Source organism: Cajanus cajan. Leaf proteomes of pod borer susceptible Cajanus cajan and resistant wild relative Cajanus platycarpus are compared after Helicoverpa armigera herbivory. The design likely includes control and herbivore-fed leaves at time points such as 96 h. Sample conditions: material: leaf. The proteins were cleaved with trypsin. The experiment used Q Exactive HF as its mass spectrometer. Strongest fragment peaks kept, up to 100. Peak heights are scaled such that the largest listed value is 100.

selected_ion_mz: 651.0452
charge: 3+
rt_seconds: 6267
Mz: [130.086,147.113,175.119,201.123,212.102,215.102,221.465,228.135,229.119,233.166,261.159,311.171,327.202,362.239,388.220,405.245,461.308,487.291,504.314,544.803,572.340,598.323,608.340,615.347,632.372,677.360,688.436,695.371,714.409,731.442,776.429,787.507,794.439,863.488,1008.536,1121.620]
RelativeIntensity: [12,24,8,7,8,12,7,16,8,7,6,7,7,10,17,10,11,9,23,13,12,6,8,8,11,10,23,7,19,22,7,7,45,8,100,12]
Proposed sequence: VPTPNVSVVDLVVQVSK(carb)K
ID confidence: fairly confident, 90%
Modified residues: carbamylation on K17
Calculated monoisotopic mass: 1950.1150 Da
Precursor mass error: -0.6 ppm
Intensity explained: 78%
Cleavages seen: 10 of 17
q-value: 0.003
Protein match: Glyceraldehyde-3-phosphate dehydrogenase (KK1_044143, A0A151QX09)
Residues: 302-319
Species: Cajanus cajan
Measured neutral mass: 1950.114 Da
Order taken from the database: V1-V6, V9-D10, S16-K17
Matched peaks:
1008.536,b10
794.439,b8
147.113,y1
504.314,y4
731.442,y6
714.409,y6-NH3
388.220,y3-NH3
228.135,internal VQ
130.086,y1-NH3
215.102,internal VD
1121.620,b11
632.372,y5
405.245,y3
677.360,b7-H2O
487.291,y4-NH3
229.119,internal DL
212.102,internal PN
608.340,b6
615.347,y5-NH3
776.429,b8-H2O
327.202,internal VVQ
201.123,internal DL-CO
695.371,b7
311.171,internal PNV